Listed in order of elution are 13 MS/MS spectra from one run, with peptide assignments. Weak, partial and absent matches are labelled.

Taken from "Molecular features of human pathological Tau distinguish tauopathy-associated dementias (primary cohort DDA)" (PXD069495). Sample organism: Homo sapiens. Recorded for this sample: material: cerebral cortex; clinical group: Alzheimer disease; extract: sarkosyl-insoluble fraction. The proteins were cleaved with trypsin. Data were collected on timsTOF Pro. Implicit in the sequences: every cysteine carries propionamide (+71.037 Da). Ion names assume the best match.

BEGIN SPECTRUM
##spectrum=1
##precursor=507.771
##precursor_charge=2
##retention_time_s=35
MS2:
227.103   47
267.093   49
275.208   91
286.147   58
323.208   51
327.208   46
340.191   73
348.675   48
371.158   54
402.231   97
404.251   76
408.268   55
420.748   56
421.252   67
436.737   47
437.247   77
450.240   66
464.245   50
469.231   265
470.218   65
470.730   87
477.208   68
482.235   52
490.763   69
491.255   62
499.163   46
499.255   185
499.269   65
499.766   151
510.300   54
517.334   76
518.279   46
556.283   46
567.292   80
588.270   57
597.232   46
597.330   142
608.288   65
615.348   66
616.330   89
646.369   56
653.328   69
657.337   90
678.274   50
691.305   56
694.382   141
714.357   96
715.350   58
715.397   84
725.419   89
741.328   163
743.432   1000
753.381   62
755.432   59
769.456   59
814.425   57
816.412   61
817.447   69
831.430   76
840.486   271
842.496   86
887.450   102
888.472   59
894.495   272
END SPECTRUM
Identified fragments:
y2	275.208
y3	404.251
y7++	420.748
PELE internal	469.231
precursor-NH3++	499.255
y4	517.334
PPELEK internal	694.382
y6-H2O	725.419
y6	743.432
y7	840.486
Proposed peptides:
1. CPPELEKK (0.99)

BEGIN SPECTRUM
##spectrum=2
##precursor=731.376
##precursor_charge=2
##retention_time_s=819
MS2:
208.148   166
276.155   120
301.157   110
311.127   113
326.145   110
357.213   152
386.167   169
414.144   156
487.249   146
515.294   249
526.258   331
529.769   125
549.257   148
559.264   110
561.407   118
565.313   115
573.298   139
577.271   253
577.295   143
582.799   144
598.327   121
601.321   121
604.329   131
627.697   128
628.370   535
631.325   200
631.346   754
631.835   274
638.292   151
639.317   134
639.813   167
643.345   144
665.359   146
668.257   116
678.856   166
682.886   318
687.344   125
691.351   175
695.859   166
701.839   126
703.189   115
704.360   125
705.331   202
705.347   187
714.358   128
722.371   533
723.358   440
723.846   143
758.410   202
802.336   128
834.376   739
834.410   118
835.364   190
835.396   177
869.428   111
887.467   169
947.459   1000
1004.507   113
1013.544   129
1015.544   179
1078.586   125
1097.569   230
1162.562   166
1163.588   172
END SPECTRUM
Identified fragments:
EQQ internal	386.167
y8-NH3++	529.769
y4-H2O	559.264
y4	577.271
b6	628.370
y10++	631.325
y11-NH3++	687.344
y11++	695.859
y5	705.331
precursor-H2O++	722.371
y6	834.376
y7	947.459
b9	1013.544
Proposed peptides:
1. AEVSKLEQQCQK (0.99)

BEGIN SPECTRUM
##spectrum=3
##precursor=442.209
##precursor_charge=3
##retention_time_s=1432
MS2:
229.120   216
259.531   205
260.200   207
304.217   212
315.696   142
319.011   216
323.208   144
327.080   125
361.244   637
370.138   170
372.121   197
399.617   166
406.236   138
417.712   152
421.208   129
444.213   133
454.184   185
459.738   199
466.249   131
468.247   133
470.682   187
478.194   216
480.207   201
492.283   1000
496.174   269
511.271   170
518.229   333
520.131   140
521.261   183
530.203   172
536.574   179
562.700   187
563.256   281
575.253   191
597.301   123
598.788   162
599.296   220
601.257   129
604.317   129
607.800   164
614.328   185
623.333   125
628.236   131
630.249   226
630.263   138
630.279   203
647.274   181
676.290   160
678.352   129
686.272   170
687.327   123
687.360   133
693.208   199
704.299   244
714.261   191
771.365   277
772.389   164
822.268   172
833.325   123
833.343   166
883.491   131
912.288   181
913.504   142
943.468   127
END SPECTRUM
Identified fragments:
y2	260.200
y3	361.244
b3-H2O	372.121
YKE internal	421.208
KEGE internal	444.213
y8-NH3++	459.738
y8++	468.247
y4	492.283
b4	518.229
y10-NH3++	598.788
b5-NH3	630.249
b5	647.274
y6	678.352
b6-H2O	686.272
b6	704.299
b7	833.325
Proposed peptides:
1. [Gln->pyro-Glu]-QDYKEGEMTLK (0.99)

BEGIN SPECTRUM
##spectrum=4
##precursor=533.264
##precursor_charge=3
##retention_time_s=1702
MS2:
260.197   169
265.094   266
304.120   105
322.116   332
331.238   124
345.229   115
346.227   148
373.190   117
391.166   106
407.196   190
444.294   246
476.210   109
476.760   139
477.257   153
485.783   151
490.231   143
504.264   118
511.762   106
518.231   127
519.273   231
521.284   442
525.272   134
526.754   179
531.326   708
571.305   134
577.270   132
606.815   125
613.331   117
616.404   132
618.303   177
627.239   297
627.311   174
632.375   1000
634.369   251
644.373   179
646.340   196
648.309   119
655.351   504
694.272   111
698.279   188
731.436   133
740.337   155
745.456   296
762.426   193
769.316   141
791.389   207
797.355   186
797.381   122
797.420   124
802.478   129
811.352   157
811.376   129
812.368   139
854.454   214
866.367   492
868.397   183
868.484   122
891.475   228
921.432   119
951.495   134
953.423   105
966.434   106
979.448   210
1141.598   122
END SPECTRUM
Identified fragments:
y2	260.197
y3	331.238
y11++	571.305
y12++	606.815
y6	616.404
y13-H2O++	646.340
y13++	655.351
y7	731.436
y8	868.484
y11	1141.598
Proposed peptides:
1. CNPAASDHDTAIALK (0.90)

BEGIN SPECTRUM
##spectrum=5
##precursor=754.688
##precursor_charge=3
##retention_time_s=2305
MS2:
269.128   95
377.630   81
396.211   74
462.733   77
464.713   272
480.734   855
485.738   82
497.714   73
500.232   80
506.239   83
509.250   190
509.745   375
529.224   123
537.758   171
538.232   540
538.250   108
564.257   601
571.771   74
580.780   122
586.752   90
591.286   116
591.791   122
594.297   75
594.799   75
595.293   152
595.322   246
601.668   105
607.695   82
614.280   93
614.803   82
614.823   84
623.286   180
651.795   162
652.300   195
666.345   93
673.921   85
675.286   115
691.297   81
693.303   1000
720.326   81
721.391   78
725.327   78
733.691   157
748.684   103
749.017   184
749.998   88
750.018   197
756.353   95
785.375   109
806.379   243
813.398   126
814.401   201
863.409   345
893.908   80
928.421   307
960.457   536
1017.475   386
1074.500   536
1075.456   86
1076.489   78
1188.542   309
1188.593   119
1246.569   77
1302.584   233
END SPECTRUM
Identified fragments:
b9++	464.713
y8++	480.734
b10-H2O++	529.224
y10++	537.758
b10++	538.232
y4	564.257
y11++	594.297
y11++ iso1	594.799
b6	595.322
b12-H2O++	614.280
b12++	623.286
b13++	651.795
b13++ iso1	652.300
y5-H2O	675.286
y5	693.303
y13++	725.327
precursor-H2O+++	748.684
precursor-H2O+++ iso1	749.017
b16++	785.375
y6	806.379
b8	813.398
y7	863.409
b9	928.421
y8	960.457
y9	1017.475
y10	1074.500
b10	1075.456
b11	1188.542
b13	1302.584
Proposed peptides:
1. TAIHTAAM[Oxidation]DM[Oxidation]LGGPGIESQCR (0.99)

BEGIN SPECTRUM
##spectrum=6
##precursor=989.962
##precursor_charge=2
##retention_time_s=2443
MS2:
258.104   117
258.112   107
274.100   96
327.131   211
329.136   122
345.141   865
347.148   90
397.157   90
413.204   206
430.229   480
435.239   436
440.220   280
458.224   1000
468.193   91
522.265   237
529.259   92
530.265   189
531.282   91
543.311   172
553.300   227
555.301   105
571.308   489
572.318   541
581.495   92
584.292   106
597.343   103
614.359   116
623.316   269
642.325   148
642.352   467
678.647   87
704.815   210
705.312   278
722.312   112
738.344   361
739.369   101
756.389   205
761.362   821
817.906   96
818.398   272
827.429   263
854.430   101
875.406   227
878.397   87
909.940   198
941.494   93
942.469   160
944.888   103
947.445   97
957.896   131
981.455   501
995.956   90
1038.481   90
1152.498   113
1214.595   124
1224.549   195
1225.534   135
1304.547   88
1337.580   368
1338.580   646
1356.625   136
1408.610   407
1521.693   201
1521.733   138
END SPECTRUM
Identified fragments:
b3	274.100
b4-H2O	327.131
b4	345.141
a5	430.229
y3	435.239
b5-H2O	440.220
b5	458.224
y4	522.265
a6	543.311
b6-H2O	553.300
b6	571.308
y5	623.316
b7	642.352
y12++	704.815
y12++ iso1	705.312
y6	738.344
b8-NH3	739.369
b8	756.389
y13++	761.362
y14++	817.906
b9	827.429
y7	875.406
precursor-NH3++	981.455
y8	1038.481
y9	1152.498
b12-NH3	1224.549
y11	1337.580
b13	1356.625
y12	1408.610
y13	1521.693
Proposed peptides:
1. SGEAIIANANYHDTSPYR (0.99)

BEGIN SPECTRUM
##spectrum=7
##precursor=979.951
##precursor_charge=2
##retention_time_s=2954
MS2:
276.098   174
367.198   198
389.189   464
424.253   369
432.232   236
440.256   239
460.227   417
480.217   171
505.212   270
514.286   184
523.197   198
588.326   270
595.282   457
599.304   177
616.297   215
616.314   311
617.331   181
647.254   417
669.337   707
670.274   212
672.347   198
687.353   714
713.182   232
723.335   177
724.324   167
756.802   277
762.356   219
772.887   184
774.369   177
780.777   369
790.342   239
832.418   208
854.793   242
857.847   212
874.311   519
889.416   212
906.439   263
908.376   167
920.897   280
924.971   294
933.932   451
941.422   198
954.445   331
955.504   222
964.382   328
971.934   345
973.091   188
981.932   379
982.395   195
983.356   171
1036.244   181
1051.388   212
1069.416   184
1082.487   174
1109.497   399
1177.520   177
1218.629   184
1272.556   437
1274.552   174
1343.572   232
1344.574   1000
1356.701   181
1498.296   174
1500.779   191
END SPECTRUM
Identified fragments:
b2	276.098
b3	389.189
a4	432.232
b4	460.227
y5	595.282
b6	616.314
b7-H2O	669.337
b7	687.353
y6	723.335
b8-H2O	832.418
b9-H2O	889.416
y10	1109.497
y11	1272.556
y12	1343.572
Proposed peptides:
1. CTIAGVAYGQNSQFGDEK (0.90)

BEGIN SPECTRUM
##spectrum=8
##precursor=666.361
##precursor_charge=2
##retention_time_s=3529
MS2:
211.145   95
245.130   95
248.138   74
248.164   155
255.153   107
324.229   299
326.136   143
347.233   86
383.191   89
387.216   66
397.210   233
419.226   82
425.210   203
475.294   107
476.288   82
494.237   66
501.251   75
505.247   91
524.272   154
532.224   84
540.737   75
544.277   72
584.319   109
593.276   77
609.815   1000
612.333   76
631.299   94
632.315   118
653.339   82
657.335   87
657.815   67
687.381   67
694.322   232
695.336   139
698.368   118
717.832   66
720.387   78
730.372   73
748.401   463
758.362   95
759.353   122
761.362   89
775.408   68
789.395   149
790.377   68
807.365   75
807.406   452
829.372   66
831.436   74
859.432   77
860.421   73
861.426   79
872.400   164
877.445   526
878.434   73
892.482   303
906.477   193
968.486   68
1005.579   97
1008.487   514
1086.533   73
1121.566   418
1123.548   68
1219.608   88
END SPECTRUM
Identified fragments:
b2	211.145
y2	248.164
b3	324.229
y3	347.233
y4	475.294
CVQV internal	501.251
b5	584.319
y10++	609.815
y6	748.401
b6	758.362
y7-H2O	859.432
y7-NH3	860.421
y7-NH3 iso1	861.426
y7	877.445
y8	1008.487
y9	1121.566
Proposed peptides:
1. LPLMECVQVTK (0.99)

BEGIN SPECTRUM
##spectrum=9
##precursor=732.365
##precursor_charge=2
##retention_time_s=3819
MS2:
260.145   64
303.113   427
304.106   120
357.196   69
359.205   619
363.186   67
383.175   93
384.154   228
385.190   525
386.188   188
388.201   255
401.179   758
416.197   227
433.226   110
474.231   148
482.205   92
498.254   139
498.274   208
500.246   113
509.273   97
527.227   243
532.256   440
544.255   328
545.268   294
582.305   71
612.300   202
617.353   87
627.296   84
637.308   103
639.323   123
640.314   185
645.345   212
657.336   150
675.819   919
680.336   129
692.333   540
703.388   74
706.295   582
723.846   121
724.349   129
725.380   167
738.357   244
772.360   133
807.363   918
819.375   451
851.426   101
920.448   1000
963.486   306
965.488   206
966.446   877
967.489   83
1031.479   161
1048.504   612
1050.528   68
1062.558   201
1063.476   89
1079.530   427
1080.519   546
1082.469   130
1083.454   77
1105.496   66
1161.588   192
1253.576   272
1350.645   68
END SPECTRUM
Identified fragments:
a3	357.196
b3	385.190
b4	498.274
PCIF internal	532.256
y9++	627.296
b5	645.345
y10++	675.819
y5	706.295
precursor-NH3++	723.846
precursor-NH3++ iso1	724.349
y6	819.375
y7	966.446
y8	1079.530
y9	1253.576
y10	1350.645
Proposed peptides:
1. LPCIFICENNR (0.99)

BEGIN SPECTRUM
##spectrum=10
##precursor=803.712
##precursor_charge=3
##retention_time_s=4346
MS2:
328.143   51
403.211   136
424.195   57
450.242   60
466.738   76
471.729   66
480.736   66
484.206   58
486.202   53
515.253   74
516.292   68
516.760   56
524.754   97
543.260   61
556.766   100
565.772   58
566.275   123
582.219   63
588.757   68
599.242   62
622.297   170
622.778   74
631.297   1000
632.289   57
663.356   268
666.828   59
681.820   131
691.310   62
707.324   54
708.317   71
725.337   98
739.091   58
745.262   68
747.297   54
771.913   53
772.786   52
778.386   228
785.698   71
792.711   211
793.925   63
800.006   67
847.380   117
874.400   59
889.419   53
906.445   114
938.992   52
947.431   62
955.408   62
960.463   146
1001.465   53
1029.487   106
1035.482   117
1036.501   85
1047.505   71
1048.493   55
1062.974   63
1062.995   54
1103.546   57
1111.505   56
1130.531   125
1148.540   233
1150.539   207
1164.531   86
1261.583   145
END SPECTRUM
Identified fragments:
y3	403.211
b8++	424.195
b9-H2O++	471.729
b9++	480.736
PEEQ internal	484.206
b10-H2O++	515.253
y4	516.292
b11-H2O++	565.772
y10-H2O++	622.297
y10-NH3++	622.778
y10++	631.297
y5	663.356
y11++	681.820
y12++	725.337
y6	778.386
b8	847.380
y7-NH3	889.419
y7	906.445
b17++	947.431
b9	960.463
b10-H2O	1029.487
y8	1035.482
b10	1047.505
b11-H2O	1130.531
b11	1148.540
y9	1164.531
y10	1261.583
Proposed peptides:
1. M[Oxidation]YGAHLASISTPEEQDFINNR (0.99)

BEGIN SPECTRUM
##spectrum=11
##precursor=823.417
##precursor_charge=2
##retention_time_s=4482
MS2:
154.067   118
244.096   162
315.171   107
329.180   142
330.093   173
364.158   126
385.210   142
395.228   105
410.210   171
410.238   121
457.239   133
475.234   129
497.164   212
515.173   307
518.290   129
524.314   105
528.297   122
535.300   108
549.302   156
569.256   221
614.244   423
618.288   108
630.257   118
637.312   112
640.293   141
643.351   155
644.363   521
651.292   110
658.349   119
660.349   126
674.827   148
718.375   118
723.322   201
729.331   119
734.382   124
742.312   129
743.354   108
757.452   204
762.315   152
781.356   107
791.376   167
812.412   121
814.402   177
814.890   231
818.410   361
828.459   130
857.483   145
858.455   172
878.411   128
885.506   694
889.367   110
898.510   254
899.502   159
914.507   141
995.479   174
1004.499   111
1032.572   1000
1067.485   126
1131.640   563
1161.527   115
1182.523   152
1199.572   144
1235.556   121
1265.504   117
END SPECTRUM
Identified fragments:
b2	244.096
b6	743.354
precursor-H2O++	814.402
precursor-NH3++	814.890
y9	1004.499
Proposed peptides:
1. ENERITISEDGNLR (0.60)

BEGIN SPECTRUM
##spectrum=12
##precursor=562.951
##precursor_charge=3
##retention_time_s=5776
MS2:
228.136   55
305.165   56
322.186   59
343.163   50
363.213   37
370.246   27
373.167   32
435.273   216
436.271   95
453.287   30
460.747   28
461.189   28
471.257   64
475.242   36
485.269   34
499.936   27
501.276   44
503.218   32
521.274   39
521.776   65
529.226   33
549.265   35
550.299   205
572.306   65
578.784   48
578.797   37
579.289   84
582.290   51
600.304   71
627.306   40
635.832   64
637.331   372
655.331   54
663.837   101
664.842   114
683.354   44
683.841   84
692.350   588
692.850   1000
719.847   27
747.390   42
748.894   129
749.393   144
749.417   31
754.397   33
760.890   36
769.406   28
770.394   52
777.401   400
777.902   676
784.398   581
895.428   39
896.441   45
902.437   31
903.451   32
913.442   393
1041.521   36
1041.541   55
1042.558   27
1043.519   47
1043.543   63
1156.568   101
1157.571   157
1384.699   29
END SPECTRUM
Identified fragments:
b9++	521.274
b11-NH3++	655.331
b11++	663.837
b12-H2O++	683.354
b12-NH3++	683.841
b12++	692.350
y13++	770.394
b9	1041.541
Proposed peptides:
1. FLPPDDRTVREGER (0.85)
Likely also present: MGIGGLDKEFSDIFR/3 at m/z 562.28, with y2 322.186, y3 435.273, y4 550.299, y5 637.331, y6 784.398, y7 913.442

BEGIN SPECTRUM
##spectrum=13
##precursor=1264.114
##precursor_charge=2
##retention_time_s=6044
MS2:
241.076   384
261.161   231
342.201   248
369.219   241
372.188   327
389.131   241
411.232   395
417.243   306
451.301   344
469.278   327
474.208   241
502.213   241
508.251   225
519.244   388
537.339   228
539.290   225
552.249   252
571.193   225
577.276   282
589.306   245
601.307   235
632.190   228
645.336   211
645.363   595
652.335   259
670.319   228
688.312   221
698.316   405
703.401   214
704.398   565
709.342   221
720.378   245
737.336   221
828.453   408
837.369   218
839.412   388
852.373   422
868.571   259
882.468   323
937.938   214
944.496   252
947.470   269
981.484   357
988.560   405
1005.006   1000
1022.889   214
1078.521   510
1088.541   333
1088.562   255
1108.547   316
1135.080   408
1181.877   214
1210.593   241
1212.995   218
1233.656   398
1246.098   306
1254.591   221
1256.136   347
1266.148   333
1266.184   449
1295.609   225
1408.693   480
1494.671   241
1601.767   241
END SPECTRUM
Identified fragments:
y3	417.243
b4	519.244
y5	645.363
y18++	1005.006
y19++	1078.521
y20++	1135.080
y11	1295.609
y12	1408.693
Proposed peptides:
1. EEIFGPVM[Oxidation]SILSFDTEAEVLER (0.90)